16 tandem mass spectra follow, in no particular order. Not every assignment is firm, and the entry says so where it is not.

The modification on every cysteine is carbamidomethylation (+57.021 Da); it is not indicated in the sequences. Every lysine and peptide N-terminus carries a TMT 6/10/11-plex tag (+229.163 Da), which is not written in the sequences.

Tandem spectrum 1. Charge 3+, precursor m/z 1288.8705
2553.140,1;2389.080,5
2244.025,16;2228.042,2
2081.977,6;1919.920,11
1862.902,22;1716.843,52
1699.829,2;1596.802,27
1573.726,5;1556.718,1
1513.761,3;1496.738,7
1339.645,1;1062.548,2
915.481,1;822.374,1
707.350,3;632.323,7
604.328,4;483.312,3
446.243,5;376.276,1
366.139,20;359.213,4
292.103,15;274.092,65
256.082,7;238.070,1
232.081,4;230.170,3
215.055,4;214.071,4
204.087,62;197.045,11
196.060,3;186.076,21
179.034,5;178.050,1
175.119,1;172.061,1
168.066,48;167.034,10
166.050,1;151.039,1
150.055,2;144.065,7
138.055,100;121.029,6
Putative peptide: ESWPSVFYN(+2350.83)R
Chance of being right: 90%
Monoisotopic mass: 3863.5868 Da
Peak identities:
ion	m/z
ox HexNAc fragment	138.055
ox NeuAc-H2O	274.092
ox HexNAc	204.087
Y1	1716.843
ox HexNAc-2H2O	168.066
Y1+Fuc	1862.902
ox HexNAc-H2O	186.076
ox HexHexNAc	366.139
Y4	2244.025
ox NeuAc	292.103
Y2	1919.920
b3	632.323
ox HexNAc fragment	144.065
Y3	2081.977
b2	446.243
b1	359.213
a3	604.328
Y0	1513.761
cleaved tag	230.170
b7	1062.548
b9	1339.645
y1	175.119
b6	915.481

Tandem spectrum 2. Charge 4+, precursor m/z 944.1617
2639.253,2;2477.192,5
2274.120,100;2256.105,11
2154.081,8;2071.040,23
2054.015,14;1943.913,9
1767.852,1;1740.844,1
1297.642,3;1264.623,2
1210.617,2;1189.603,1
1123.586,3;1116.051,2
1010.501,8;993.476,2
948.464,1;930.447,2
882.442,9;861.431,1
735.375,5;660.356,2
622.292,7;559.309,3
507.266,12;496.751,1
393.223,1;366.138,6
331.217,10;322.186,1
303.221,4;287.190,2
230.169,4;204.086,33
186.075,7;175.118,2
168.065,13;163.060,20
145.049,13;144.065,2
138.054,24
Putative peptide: TPMTN(+1702.58)SSIQFLDNAFR
Chance of being right: 90%
Monoisotopic mass: 3772.6221 Da
Peak identities:
ion	m/z
Y1	2274.120
ox HexNAc	204.086
ox HexNAc fragment	138.054
Y0	2071.040
ox HexNAc-2H2O	168.065
y4	507.266
b1	331.217
y7	882.442
y8	1010.501
y5	622.292
ox HexNAc-H2O	186.075
ox HexHexNAc	366.138
Y2	2477.192
y6	735.375
cleaved tag	230.169
a1	303.221
y11	1297.642
y9	1123.586
b3	559.309
b4	660.356
y1	175.118
ox HexNAc fragment	144.065
y10	1210.617
b7-H2O	930.447
Y3	2639.253
y8-NH3	993.476
b6	861.431
b9	1189.603
y8-H2O 2+	496.751
y2	322.186
y3	393.223
b7	948.464
y15	1740.844

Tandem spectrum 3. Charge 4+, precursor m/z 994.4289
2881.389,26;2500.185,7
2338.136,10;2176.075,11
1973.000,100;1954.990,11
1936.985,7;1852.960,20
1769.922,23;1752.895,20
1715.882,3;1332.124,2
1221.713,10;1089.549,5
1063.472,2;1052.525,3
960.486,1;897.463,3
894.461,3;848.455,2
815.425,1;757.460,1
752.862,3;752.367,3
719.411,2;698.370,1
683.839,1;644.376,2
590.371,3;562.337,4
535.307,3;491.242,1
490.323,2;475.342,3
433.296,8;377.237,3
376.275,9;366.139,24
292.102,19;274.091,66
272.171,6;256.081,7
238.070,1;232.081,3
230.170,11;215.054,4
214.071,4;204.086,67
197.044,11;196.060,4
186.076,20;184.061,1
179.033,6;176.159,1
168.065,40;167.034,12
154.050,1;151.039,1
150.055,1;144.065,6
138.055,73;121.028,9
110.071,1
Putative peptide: FLNN(+2204.77)GTCTAEGK
Chance of being right: 90%
Monoisotopic mass: 3973.6908 Da
Peak identities:
ion	m/z
Y1	1973.000
ox HexNAc fragment	138.055
ox HexNAc	204.086
ox NeuAc-H2O	274.091
ox HexNAc-2H2O	168.065
ox HexHexNAc	366.139
Y0	1769.922
ox HexNAc-H2O	186.076
ox NeuAc	292.102
cleaved tag	230.170
Y2	2176.075
Y3	2338.136
y1	376.275
y2	433.296
Y4	2500.185
ox HexNAc fragment	144.065
y3	562.337
b1	377.237
y8	1052.525
y6	894.461
b2	490.323

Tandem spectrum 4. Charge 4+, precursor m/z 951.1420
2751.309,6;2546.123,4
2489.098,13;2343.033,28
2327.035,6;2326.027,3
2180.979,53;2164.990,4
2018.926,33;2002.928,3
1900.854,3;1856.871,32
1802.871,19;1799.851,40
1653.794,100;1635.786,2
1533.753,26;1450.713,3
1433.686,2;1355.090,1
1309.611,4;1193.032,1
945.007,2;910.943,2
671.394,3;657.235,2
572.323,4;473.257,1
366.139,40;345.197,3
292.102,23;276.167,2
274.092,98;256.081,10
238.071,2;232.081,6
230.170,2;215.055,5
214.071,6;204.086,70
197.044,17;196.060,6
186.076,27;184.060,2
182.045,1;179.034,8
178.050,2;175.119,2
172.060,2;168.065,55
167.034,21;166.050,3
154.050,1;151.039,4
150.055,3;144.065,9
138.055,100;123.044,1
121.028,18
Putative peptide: DAGVVCTN(+2350.83)ETR
Chance of being right: 90%
Monoisotopic mass: 3800.5388 Da
Peak identities:
ion	m/z
ox HexNAc fragment	138.055
Y1	1653.794
ox NeuAc-H2O	274.092
ox HexNAc	204.086
ox HexNAc-2H2O	168.065
Y4	2180.979
Y1+Fuc	1799.851
ox HexHexNAc	366.139
Y3	2018.926
Y2	1856.871
Y5	2343.033
ox HexNAc-H2O	186.076
ox NeuAc	292.102
ox HexNAc fragment	144.065
b4	572.323
Y0	1450.713
b1	345.197
Y2+Fuc	2002.928
b5	671.394
cleaved tag	230.170
y2	276.167
ox HexHexNAcNeuAc	657.235
y1	175.119
b3	473.257

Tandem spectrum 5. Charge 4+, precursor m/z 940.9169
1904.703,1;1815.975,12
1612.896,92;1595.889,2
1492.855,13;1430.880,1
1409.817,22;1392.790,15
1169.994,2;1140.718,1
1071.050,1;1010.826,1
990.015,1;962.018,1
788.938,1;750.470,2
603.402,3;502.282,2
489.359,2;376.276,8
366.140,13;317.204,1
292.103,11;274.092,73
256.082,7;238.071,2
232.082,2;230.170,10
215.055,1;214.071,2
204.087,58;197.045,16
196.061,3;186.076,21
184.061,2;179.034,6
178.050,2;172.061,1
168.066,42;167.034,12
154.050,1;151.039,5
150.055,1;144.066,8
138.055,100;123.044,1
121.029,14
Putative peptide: SANASFNIK plus an N-glycan near 2351 Da; its composition is open
Chance of being right: 90%
Peak identities:
ion	m/z
ox HexNAc fragment	138.055
Y1	1612.896
ox NeuAc-H2O	274.092
ox HexNAc	204.087
ox HexNAc-2H2O	168.066
Y0	1409.817
ox HexNAc-H2O	186.076
ox HexHexNAc	366.140
Y2	1815.975
ox NeuAc	292.103
cleaved tag	230.170
ox HexNAc fragment	144.066
y1	376.276
y3	603.402
y4	750.470
y2	489.359
b3	502.282
b1	317.204

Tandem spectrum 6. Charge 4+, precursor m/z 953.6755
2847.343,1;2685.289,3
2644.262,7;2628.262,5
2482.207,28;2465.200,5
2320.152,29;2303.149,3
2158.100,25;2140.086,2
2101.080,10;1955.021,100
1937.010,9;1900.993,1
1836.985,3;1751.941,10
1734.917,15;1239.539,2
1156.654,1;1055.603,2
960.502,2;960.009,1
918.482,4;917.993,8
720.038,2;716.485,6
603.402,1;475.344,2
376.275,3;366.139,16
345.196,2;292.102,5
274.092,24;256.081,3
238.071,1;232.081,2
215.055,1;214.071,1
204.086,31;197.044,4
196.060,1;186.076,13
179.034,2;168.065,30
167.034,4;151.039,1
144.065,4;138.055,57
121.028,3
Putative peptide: DN(+2059.73)HTHSDIQVK
Chance of being right: 90%
Monoisotopic mass: 3810.6717 Da
Peak identities:
ion	m/z
Y1	1955.021
ox HexNAc fragment	138.055
ox HexNAc	204.086
ox HexNAc-2H2O	168.065
Y3	2320.152
Y4	2482.207
Y2	2158.100
ox NeuAc-H2O	274.092
ox HexHexNAc	366.139
ox HexNAc-H2O	186.076
Y0	1751.941
Y1+Fuc	2101.080
Y5	2644.262
y4	716.485
ox NeuAc	292.102
ox HexNAc fragment	144.065
y1	376.275
y7	1055.603
y2	475.344
Y2 3+	720.038
b1	345.196
y8	1156.654
y3	603.402

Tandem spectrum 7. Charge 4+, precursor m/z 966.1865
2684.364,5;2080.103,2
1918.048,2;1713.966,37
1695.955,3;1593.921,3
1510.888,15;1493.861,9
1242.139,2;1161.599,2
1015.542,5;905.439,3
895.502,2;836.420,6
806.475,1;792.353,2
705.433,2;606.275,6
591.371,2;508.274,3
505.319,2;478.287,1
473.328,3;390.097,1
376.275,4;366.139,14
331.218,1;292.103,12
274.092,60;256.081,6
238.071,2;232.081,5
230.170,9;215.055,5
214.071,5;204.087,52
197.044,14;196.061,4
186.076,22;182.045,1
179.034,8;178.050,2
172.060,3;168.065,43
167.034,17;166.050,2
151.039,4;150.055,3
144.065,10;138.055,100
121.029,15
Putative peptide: TFLNTTVEK, glycosylated (about 2351 Da of glycan, composition uncertain)
Chance of being right: 90%
Peak identities:
ion	m/z
ox HexNAc fragment	138.055
ox NeuAc-H2O	274.092
ox HexNAc	204.087
ox HexNAc-2H2O	168.065
Y1	1713.966
ox HexNAc-H2O	186.076
Y0	1510.888
ox HexHexNAc	366.139
ox NeuAc	292.103
ox HexNAc fragment	144.065
cleaved tag	230.170
y1	376.275
y2	505.319
b3	591.371
y4	705.433
b1	331.218
b2	478.287

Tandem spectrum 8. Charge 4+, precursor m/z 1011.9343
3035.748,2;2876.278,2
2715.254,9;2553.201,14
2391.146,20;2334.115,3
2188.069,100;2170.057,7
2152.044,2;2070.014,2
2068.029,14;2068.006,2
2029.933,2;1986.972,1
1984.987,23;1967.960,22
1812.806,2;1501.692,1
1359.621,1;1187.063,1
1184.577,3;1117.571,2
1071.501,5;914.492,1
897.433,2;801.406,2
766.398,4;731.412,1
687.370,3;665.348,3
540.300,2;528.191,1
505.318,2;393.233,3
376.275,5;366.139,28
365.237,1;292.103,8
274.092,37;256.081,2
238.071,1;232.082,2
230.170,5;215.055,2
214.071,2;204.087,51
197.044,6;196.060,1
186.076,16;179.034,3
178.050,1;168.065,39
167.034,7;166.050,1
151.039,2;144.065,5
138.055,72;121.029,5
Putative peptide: YFFN(+2059.73)LSSMTCEK
Chance of being right: 90%
Monoisotopic mass: 4043.7189 Da
Peak identities:
ion	m/z
Y1	2188.069
ox HexNAc fragment	138.055
ox HexNAc	204.087
ox HexNAc-2H2O	168.065
ox NeuAc-H2O	274.092
ox HexHexNAc	366.139
Y0	1984.987
Y2	2391.146
ox HexNAc-H2O	186.076
Y3	2553.201
Y4	2715.254
ox NeuAc	292.103
ox HexNAc fragment	144.065
y1	376.275
y7	1071.501
cleaved tag	230.170
y4	766.398
b1	393.233
y8	1184.577
Y1+Fuc	2334.115
y3	665.348
b3	687.370
y2	505.318
y5	897.433
b4	801.406
b2	540.300
a1	365.237
b5	914.492
ox Hex2HexNAc	528.191

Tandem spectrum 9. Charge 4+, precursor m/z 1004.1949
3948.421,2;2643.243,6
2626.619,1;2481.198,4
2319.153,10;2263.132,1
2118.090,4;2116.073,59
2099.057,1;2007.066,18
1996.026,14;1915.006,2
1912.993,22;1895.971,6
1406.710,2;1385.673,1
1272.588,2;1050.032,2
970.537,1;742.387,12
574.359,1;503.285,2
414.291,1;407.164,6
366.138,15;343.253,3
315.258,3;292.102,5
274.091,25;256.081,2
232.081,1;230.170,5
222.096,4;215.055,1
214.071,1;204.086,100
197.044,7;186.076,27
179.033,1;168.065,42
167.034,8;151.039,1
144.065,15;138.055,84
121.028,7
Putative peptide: LANLTQGEDQYYLR, glycosylated (about 2101 Da of glycan, composition uncertain)
Chance of being right: 90%
Peak identities:
ion	m/z
ox HexNAc	204.086
ox HexNAc fragment	138.055
Y1	2116.073
ox HexNAc-2H2O	168.065
ox HexNAc-H2O	186.076
ox NeuAc-H2O	274.091
Y0	1912.993
ox HexNAc fragment	144.065
ox HexHexNAc	366.138
y5	742.387
Y2	2319.153
Y4	2643.243
cleaved tag	230.170
ox NeuAc	292.102
Y3	2481.198
b1	343.253
a1	315.258
y10	1272.588
b2	414.291
y11	1385.673

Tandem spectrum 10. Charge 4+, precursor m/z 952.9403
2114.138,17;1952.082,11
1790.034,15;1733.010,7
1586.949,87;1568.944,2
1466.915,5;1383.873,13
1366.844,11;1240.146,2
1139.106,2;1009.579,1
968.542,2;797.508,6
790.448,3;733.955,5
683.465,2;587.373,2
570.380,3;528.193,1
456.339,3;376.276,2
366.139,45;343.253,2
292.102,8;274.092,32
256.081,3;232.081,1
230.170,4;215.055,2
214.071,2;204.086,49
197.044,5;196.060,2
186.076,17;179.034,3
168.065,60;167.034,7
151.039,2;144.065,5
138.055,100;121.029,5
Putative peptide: LLNINPN(+2424.87)K
Chance of being right: 90%
Monoisotopic mass: 3807.7323 Da
Peak identities:
ion	m/z
ox HexNAc fragment	138.055
Y1	1586.949
ox HexNAc-2H2O	168.065
ox HexNAc	204.086
ox HexHexNAc	366.139
ox NeuAc-H2O	274.092
ox HexNAc-H2O	186.076
Y4	2114.138
Y2	1790.034
Y0	1383.873
Y3	1952.082
ox NeuAc	292.102
Y1+Fuc	1733.010
b5	797.508
ox HexNAc fragment	144.065
cleaved tag	230.170
b2	456.339
b3	570.380
b4	683.465
Y2+Fuc 2+	968.542
y1	376.276
y3	587.373
b1	343.253
ox Hex2HexNAc	528.193

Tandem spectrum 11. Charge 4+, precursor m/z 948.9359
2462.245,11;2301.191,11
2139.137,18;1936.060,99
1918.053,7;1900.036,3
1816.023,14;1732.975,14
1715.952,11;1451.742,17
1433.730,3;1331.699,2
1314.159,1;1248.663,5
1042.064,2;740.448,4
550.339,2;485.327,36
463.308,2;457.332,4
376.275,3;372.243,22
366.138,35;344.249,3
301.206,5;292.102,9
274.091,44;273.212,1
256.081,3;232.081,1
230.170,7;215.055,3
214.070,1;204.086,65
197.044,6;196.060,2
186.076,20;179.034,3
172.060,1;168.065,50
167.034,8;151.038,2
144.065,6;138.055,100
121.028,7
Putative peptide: AAIPSALDTNSSK, glycosylated (about 2060 Da of glycan, composition uncertain)
Chance of being right: 90%
Peak identities:
ion	m/z
ox HexNAc fragment	138.055
Y1	1936.060
ox HexNAc	204.086
ox HexNAc-2H2O	168.065
ox NeuAc-H2O	274.091
b3	485.327
ox HexHexNAc	366.138
b2	372.243
ox HexNAc-H2O	186.076
Y2	2139.137
Y0	1732.975
Y3	2301.191
ox NeuAc	292.102
cleaved tag	230.170
ox HexNAc fragment	144.065
y10	1248.663
b1	301.206
a3	457.332
b6	740.448
a2	344.249
y1	376.275
y3	550.339
y2	463.308
a1	273.212

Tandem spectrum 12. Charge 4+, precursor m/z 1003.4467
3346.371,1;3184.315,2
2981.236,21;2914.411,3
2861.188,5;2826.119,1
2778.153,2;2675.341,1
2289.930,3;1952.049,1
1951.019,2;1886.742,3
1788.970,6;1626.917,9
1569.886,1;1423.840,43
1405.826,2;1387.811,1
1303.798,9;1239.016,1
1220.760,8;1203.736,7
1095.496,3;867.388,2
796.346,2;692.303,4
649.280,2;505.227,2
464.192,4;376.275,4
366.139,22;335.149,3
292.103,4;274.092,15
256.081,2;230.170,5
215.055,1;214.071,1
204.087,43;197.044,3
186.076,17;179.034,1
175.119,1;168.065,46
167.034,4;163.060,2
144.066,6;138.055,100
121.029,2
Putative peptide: unidentified

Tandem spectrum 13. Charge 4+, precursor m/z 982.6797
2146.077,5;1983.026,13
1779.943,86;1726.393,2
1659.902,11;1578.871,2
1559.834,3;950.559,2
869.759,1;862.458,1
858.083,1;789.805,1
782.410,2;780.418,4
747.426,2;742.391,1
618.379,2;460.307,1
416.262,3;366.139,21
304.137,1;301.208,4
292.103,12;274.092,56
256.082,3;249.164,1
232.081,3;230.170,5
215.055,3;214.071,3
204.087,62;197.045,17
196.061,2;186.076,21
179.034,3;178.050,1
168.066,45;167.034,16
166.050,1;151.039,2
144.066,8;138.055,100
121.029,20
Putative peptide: ALGFENATQALGR with an N-glycan of about 2351 Da, composition not settled
Chance of being right: 90%
Peak identities:
ion	m/z
ox HexNAc fragment	138.055
Y1	1779.943
ox HexNAc	204.087
ox NeuAc-H2O	274.092
ox HexNAc-2H2O	168.066
ox HexHexNAc	366.139
ox HexNAc-H2O	186.076
Y2	1983.026
ox NeuAc	292.103
ox HexNAc fragment	144.066
cleaved tag	230.170
b1	301.208
y4	416.262
b4	618.379
b5	747.426

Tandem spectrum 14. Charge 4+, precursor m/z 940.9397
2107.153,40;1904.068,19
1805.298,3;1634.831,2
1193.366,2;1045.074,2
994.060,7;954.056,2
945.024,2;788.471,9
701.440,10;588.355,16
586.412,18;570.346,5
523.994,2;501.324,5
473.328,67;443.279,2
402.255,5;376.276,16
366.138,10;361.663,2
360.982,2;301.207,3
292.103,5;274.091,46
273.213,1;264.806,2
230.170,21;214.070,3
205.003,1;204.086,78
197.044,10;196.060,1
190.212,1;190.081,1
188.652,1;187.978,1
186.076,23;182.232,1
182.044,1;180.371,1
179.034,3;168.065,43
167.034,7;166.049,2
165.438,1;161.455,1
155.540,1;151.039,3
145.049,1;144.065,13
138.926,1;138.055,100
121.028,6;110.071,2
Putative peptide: ATVSINDSVSDLPK carrying about 1857 Da of N-glycan of unsettled composition
Chance of being right: 90%
Peak identities:
ion	m/z
ox HexNAc fragment	138.055
ox HexNAc	204.086
y2	473.328
ox NeuAc-H2O	274.091
ox HexNAc-2H2O	168.065
Y1	2107.153
ox HexNAc-H2O	186.076
cleaved tag	230.170
Y0	1904.068
y3	586.412
b4	588.355
y1	376.276
ox HexNAc fragment	144.065
ox HexHexNAc	366.138
b5	701.440
y5	788.471
b2	402.255
b4-H2O	570.346
b3	501.324
ox NeuAc	292.103
b1	301.207
a1	273.213

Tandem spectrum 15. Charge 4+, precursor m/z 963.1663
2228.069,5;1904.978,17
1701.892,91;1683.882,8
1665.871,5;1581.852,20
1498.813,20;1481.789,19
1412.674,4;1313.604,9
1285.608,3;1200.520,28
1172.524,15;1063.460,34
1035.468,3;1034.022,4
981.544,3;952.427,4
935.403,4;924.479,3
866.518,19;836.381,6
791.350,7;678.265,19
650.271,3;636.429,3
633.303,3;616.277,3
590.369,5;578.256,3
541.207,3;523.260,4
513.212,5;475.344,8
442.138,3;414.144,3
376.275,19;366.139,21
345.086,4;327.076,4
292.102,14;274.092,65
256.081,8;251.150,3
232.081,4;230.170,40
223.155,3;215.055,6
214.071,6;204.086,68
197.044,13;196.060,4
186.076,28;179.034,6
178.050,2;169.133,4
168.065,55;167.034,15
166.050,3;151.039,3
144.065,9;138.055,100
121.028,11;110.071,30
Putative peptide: N(+2350.83)SSDETFLK
Chance of being right: 90%
Monoisotopic mass: 3848.6384 Da
Peak identities:
ion	m/z
ox HexNAc fragment	138.055
Y1	1701.892
ox HexNAc	204.086
ox NeuAc-H2O	274.092
ox HexNAc-2H2O	168.065
cleaved tag	230.170
ox HexNAc-H2O	186.076
ox HexHexNAc	366.139
Y0	1498.813
y1	376.275
y5	866.518
Y2	1904.978
ox NeuAc	292.102
ox HexNAc fragment	144.065
Y3 2+	1034.022
y6	981.544
b4	633.303
y3	636.429
Y1+Fuc 2+	924.479
b4-NH3	616.277

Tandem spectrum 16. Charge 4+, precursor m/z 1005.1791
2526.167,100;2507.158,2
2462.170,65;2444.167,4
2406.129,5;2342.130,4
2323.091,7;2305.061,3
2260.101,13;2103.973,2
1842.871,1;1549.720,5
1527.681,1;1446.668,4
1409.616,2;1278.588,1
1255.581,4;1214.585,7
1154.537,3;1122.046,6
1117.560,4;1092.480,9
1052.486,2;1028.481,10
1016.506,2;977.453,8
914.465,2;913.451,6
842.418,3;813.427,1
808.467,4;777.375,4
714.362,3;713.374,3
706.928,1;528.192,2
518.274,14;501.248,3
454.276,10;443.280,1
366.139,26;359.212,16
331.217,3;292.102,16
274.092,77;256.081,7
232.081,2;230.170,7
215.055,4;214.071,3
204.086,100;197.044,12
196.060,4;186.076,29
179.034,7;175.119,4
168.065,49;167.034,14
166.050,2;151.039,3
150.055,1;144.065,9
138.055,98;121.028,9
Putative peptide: EPGSNVTMSVDAECVPM(+15.99)VR plus an N-glycan near 1695 Da; its composition is open
Chance of being right: 90%
Peak identities:
ion	m/z
Y1	2526.167
ox HexNAc	204.086
ox HexNAc fragment	138.055
ox NeuAc-H2O	274.092
ox HexNAc-2H2O	168.065
ox HexNAc-H2O	186.076
ox HexHexNAc	366.139
b1	359.212
ox NeuAc	292.102
y4	518.274
b8-NH3	1028.481
y4-CH4SO	454.276
ox HexNAc fragment	144.065
y9	1092.480
y8	977.453
b10-NH3	1214.585
Y0	2323.091
cleaved tag	230.170
y8-CH4SO	913.451
y6	777.375
y13-CH4SO	1446.668
y1	175.119
y6-CH4SO	713.374
y4-NH3	501.248
a1	331.217
b5	714.362
y7-CH4SO	842.418
y12	1409.616
ox Hex2HexNAc	528.192
b6	813.427
y11	1278.588

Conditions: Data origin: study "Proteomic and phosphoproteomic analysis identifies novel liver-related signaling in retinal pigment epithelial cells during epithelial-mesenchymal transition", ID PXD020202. Organism of origin: Homo sapiens. Digestion: trypsin. Acquisition instrument: Q Exactive. Where isotope peaks gave a fragment's charge, it was converted to its singly charged m/z.